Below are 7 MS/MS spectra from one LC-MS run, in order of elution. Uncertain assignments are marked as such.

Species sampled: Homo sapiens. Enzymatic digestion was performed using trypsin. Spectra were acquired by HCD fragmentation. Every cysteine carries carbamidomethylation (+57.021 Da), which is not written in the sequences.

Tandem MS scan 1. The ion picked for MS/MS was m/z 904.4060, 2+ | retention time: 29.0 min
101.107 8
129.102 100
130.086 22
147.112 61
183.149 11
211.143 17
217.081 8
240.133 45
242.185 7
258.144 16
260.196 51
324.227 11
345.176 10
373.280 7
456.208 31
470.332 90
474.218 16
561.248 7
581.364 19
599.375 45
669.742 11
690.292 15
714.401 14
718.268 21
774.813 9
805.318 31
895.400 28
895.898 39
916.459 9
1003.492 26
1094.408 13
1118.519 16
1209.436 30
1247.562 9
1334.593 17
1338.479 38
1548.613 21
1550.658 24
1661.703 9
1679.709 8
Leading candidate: KESESEDSSDDEPLIK
Match confidence: high, 99%
Ion assignments: 147.112 = y1; 260.196 = y2; 373.280 = y3; 470.332 = y4; 599.375 = y5; 714.401 = y6; 916.459 = y8; 1003.492 = y9; 1118.519 = y10; 1247.562 = y11; 1334.593 = y12; 1550.658 = y14; 1679.709 = y15; 258.144 = b2; 345.176 = b3; 474.218 = b4; 561.248 = b5; 690.292 = b6; 805.318 = b7; 1094.408 = b10; 1209.436 = b11; 1338.479 = b12; 669.742 = b12++; 718.268 = b13++; 1548.613 = b14; 774.813 = b14++; 1661.703 = b15; 129.102 = y1-H2O; 130.086 = y1-NH3; 242.185 = y2-H2O; 581.364 = y5-H2O; 240.133 = b2-H2O; 456.208 = b4-H2O; 101.107 = a1; 895.400 = prec-H2O++; 895.898 = prec-NH3++; 183.149 = internal-PL-CO; 211.143 = internal-PL; 217.081 = internal-ES; 324.227 = internal-PLI

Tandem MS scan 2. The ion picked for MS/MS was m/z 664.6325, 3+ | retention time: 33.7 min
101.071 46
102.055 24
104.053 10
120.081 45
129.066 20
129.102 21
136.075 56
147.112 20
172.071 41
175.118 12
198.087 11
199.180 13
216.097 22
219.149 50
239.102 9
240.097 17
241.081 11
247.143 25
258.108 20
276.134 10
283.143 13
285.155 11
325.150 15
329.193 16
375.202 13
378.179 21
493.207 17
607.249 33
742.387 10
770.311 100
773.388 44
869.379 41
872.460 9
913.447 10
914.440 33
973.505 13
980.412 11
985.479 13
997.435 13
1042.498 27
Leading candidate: VFQSSTSQEQVYNDCAK as its M+1 isotope
Match confidence: fairly high, 90%
Ion assignments: 147.112 = y1; 378.179 = y3; 493.207 = y4; 607.249 = y5; 770.311 = y6; 869.379 = y7; 997.435 = y8; 247.143 = b2; 375.202 = b3; 129.102 = y1-H2O; 980.412 = y8-NH3; 219.149 = a2; 198.087 = internal-QS-H2O; 216.097 = internal-QS; 240.097 = internal-QE-H2O; 258.108 = internal-QE; 276.134 = internal-FQ; 101.071 = Q immonium; 102.055 = E immonium; 120.081 = F immonium; 136.075 = Y immonium

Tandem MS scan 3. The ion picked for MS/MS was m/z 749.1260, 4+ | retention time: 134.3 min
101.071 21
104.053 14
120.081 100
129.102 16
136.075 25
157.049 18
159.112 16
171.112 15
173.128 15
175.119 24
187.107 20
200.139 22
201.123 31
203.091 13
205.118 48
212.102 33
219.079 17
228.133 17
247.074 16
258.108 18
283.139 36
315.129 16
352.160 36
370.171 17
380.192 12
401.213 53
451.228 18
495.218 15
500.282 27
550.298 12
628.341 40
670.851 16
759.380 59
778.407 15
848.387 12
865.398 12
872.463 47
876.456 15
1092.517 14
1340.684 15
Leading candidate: VAPPNADLEQGFQEGVPNASVIMQVPER as its M+1 isotope
Match confidence: fairly high, 90%
Ion assignments: 175.119 = y1; 401.213 = y3; 500.282 = y4; 628.341 = y5; 759.380 = y6; 380.192 = y6++; 872.463 = y7; 1340.684 = y12; 670.851 = y12++; 171.112 = b2; 550.298 = b6; 778.407 = b8; 159.112 = internal-SV-CO; 187.107 = internal-SV; 200.139 = internal-QV-CO; 212.102 = internal-PN; 228.133 = internal-QV; 258.108 = internal-EQ; 283.139 = internal-PNA; 315.129 = internal-EQG; 370.171 = internal-PNAS; 495.218 = internal-PPNAD; 101.071 = Q immonium; 104.053 = M immonium; 120.081 = F immonium

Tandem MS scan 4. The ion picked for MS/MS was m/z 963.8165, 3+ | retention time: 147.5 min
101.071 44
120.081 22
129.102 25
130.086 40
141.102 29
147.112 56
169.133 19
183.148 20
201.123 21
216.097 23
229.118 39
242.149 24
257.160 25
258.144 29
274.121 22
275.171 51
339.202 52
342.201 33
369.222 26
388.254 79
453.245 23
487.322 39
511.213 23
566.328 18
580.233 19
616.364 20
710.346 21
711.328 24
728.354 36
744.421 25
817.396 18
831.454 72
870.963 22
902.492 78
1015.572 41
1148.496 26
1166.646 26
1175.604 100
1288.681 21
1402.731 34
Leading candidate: QSQTTSIASEDPLQNLCLASQEVLQK as its M+1 isotope
Match confidence: fairly high, 90%
Ion assignments: 147.112 = y1; 275.171 = y2; 388.254 = y3; 487.322 = y4; 616.364 = y5; 744.421 = y6; 831.454 = y7; 902.492 = y8; 1015.572 = y9; 1175.604 = y10; 1288.681 = y11; 1402.731 = y12; 870.963 = y15++; 216.097 = b2; 817.396 = b8; 1148.496 = b11; 129.102 = y1-H2O; 130.086 = y1-NH3; 257.160 = y2-H2O; 258.144 = y2-NH3; 728.354 = b7-H2O; 101.071 = a1; 201.123 = internal-SI; 229.118 = internal-EV; 242.149 = internal-LQ; 274.121 = internal-LC; 339.202 = internal-PLQ; 342.201 = internal-EVL; 453.245 = internal-PLQN; 566.328 = internal-PLQNL

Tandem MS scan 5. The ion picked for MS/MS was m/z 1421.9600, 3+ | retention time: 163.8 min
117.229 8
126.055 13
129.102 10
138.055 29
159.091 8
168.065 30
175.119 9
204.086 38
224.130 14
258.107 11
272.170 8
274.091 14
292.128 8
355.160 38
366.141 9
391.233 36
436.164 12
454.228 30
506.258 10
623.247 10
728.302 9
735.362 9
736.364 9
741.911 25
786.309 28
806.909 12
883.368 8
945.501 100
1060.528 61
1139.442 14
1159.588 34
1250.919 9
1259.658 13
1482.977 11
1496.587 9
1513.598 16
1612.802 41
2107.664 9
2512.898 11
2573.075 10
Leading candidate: MAYQEYPN[Deamidated]SQNWPEDTNFCFQPEQVVDPIQTDPFK
Match confidence: very low, 35%
Other possibilities: MAYQEYPNSQN[Deamidated]WPEDTNFCFQPEQVVDPIQTDPFK [very low, 25%]; MAYQEYPNSQ[Deamidated]NWPEDTNFCFQPEQVVDPIQTDPFK [very low, 20%]; something unlisted [very low, 20%]
These differ only in where the modification sits.
Ion assignments (best match): 391.233 = y3; 506.258 = y4; 735.362 = y6; 945.501 = y8; 1060.528 = y9; 1159.588 = y10; 1612.802 = y14; 806.909 = y14++; 623.247 = b5; 786.309 = b6; 883.368 = b7; 1513.598 = b12; 129.102 = y1-H2O; 1496.587 = b12-NH3; 258.107 = internal-QE; 292.128 = internal-YQ; 355.160 = internal-QPE; 436.164 = internal-CFQ; 454.228 = internal-PEQV; 159.091 = W immonium

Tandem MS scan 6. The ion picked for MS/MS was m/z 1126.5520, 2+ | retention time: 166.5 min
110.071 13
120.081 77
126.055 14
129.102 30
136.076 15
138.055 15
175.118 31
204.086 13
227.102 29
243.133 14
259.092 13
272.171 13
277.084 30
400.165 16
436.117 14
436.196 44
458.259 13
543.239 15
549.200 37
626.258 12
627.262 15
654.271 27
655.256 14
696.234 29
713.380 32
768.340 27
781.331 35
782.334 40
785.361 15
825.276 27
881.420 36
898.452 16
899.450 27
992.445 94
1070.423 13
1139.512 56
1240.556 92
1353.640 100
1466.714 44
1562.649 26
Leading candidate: ELANDELILTFGADDVVCTR as its M+1 isotope
Match confidence: fairly high, 90%
Ion assignments: 175.118 = y1; 436.196 = y3; 992.445 = y9; 1139.512 = y10; 1240.556 = y11; 1353.640 = y12; 1466.714 = y13; 243.133 = b2; 543.239 = b5; 785.361 = b7; 898.452 = b8; 654.271 = b6-H2O; 655.256 = b6-NH3; 768.340 = b7-NH3; 881.420 = b8-NH3; 120.081 = F immonium; 899.450 = b8 13C

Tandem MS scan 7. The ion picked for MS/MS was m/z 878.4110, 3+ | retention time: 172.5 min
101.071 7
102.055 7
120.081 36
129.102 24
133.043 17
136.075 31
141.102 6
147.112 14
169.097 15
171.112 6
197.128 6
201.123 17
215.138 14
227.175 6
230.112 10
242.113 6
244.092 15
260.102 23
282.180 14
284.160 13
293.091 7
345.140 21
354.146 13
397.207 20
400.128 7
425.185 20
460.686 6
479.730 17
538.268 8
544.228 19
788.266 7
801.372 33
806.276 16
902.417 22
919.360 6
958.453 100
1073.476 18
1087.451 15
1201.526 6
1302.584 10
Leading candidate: QQCMEELVSLITQDPPLDMEEK
Match confidence: fairly high, 90%
Ion assignments: 147.112 = y1; 958.453 = y8; 479.730 = y8++; 1073.476 = y9; 1201.526 = y10; 1302.584 = y11; 806.276 = b6; 919.360 = b7; 129.102 = y1-H2O; 400.128 = b3-NH3; 788.266 = b6-H2O; 1087.451 = b9-H2O; 101.071 = a1; 345.140 = internal-TQD; 102.055 = E immonium; 133.043 = C(cam) immonium